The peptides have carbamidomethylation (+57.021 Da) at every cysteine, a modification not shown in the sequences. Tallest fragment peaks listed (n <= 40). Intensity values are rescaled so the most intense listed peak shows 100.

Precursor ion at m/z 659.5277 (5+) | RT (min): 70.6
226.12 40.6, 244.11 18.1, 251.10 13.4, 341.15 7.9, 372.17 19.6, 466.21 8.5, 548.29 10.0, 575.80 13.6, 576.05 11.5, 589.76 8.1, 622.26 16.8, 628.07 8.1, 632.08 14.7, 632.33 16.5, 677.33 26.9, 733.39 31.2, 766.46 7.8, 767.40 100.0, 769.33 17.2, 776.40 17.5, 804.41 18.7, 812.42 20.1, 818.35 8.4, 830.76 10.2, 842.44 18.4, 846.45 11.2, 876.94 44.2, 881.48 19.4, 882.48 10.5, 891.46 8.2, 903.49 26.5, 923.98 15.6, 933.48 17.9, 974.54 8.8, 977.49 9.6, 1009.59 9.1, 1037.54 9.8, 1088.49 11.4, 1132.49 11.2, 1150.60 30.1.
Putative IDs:
1) SYGWQFPQPENISHNWEALKDAIQGHIK (0.90)
Modified residues: none
Theoretical neutral mass: 3292.6054 Da
Intensity explained: 40%
Backbone bonds with an ion: 9 of 27
Protein's organism: Psylliodes chrysocephalus
Measured neutral mass: 3292.602 Da
Residues whose order the peaks leave open: S1-Y2, G3-Q5, P7-Q8, P9-E10, N11-I12, S13-L19, A22-K28
Matched peaks: b2 (251.10); internal PEN (341.15); internal GWQ (372.17); b5 (622.26); y7 (766.46); y20^3 (767.40); b6 (769.33); y22^3 (842.44); y8 (881.48); y23^3 (891.46); y16^2 (923.98); y9 (1009.59); y18^2 (1037.54); y20^2 (1150.60)

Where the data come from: Derived from Psylliodes chrysocephalus. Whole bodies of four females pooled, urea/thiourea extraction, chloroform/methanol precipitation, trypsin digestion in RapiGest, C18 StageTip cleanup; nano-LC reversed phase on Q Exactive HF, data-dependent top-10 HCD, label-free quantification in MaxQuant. Experimental condition: material: whole body, adult females (pool of 4). Digest: trypsin. The method of fragmentation was HCD.